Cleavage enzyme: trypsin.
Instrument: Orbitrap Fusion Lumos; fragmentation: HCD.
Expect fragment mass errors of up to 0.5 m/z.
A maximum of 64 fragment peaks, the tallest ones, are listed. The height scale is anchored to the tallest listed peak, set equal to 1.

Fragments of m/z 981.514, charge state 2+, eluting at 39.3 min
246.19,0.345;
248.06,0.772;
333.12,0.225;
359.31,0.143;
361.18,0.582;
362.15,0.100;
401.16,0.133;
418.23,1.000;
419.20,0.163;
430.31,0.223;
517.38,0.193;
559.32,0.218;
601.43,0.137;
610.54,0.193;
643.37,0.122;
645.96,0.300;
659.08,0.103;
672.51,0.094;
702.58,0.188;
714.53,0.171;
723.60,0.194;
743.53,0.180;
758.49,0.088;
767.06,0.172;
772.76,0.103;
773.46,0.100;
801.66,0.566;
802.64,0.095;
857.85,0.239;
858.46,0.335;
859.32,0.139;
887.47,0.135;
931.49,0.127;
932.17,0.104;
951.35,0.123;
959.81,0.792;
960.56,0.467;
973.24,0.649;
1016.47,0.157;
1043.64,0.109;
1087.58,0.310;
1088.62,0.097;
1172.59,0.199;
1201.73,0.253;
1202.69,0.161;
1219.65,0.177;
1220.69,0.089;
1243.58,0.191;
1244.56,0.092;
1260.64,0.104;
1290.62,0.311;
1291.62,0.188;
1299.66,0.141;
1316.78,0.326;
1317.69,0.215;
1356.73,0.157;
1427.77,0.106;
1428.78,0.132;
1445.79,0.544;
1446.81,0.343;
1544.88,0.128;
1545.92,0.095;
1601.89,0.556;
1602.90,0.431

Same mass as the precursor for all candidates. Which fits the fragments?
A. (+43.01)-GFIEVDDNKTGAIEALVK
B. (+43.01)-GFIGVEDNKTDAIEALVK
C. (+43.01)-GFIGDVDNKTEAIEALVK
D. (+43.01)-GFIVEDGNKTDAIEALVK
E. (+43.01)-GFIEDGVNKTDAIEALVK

The answer is B. Count the b and y ions that match: 20 for A, 32 for B, 24 for C, 25 for D and 25 for E.

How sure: 85%
Labelled peaks:
ion	m/z
y2	246.19
b2	248.06
a3	333.12
y3	359.31
b3	361.18
b3 isotope	362.15
b4	418.23
b4 isotope	419.20
y4	430.31
b5	517.38
y5	559.32
y11++ or b11-H2O++	601.43
b11++	610.54
b12++	645.96
y12++	659.08
y6	672.51
b13++	702.58
y13-H2O++	714.53
y13++	723.60
y7	743.53
b14++	767.06
y15++	801.66
y8	858.46
y8 isotope	859.32
y17++	931.49
y10	1087.58
y10 isotope	1088.62
y11	1201.73
y11 isotope	1202.69
b11	1219.65
b11 isotope	1220.69
b12	1290.62
b12 isotope	1291.62
y12-NH3	1299.66
y12	1316.78
y12 isotope	1317.69
y13-H2O	1427.77
y13	1445.79
y13 isotope	1446.81
y14	1544.88
y14 isotope	1545.92
y15	1601.89
y15 isotope	1602.90